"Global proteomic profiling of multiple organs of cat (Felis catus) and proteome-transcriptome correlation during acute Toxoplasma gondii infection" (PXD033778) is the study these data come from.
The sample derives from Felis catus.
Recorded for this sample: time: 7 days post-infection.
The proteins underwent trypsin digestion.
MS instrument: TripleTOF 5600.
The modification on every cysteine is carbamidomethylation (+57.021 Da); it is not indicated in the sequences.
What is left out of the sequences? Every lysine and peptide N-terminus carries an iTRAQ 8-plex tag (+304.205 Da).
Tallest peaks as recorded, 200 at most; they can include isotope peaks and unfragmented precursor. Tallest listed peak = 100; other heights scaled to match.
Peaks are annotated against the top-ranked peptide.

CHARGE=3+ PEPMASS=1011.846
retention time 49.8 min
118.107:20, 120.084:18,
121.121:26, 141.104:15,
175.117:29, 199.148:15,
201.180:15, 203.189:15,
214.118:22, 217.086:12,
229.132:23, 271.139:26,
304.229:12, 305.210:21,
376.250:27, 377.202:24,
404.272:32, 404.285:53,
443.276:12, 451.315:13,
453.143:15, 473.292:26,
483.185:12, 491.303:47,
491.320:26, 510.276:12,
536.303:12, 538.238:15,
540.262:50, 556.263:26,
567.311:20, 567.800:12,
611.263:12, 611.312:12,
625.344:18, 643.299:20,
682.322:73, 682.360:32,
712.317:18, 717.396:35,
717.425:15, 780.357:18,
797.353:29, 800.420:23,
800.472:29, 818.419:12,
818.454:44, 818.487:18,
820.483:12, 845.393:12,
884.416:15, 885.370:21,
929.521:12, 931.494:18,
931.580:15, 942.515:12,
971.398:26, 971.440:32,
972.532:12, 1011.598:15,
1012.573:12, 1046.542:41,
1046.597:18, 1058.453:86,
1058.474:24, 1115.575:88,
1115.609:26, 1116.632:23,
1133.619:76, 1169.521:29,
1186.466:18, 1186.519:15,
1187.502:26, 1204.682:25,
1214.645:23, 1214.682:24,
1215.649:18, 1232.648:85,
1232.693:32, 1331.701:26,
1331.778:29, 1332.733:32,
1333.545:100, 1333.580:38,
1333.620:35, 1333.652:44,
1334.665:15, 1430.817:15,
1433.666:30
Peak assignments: 175.117 (y(1)); 377.202 (y(3)); 540.262 (y(4)); 682.322 (y(6)); 797.353 (y(7)); 971.440 (y(9)); 1058.453 (y(10)); 1186.519 (y(11)); 1333.580 (y(12)); 404.285 (b(1)); 491.320 (b(2)); 717.396 (b(4)); 818.454 (b(5)); 1133.619 (b(8)); 1232.648 (b(9)); 1430.817 (b(11)); 229.132 (y(2)-NH3); 1115.575 (b(8)-H2O); 1214.645 (b(9)-H2O); 271.139 (int. VGN); 556.263 (int. PETID); 305.210 (intact tag); 118.107 (reporter ion); 121.121 (reporter ion); 1215.649 (b(9)-H2O M+1)
Match: VSPETIDSVVVGNVFQSSSDAAYMAR
Conf.: 99%
Explained intensity: 42%
Bond coverage: 16 of 25
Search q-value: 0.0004
Source protein: Acetyl-CoA acyltransferase 2 (ACAA2, A0ABI7Y556)
Position in protein: 46-71
Species: Felis catus